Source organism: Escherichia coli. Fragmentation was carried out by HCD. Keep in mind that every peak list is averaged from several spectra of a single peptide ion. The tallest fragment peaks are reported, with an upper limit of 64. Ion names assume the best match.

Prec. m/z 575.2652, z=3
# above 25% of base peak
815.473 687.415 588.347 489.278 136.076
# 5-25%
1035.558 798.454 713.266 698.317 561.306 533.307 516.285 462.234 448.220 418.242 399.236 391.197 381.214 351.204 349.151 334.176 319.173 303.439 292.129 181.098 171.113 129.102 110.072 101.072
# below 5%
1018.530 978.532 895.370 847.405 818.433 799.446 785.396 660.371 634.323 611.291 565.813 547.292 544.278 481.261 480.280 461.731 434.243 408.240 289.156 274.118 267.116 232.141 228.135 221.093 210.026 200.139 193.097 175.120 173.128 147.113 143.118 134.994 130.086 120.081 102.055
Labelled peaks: y1 = 147.113, y3 2+ = 221.093, y5 = 611.291, y6 = 698.317, b6 = 713.266, y1-H2O = 129.102, y1-NH3 = 130.086, y5-CH4SO = 547.292, y6-CH4SO = 634.323, b8-H2O = 895.370, immonium Q = 101.072, immonium E = 102.055, immonium H = 110.072
Ranked matches:
  HC(+57.02)QETGLSLSGLM(+15.99)M(+15.99)K: 0.90
Residues the ladder does not order: H1-G6, L7-L9, G11-L12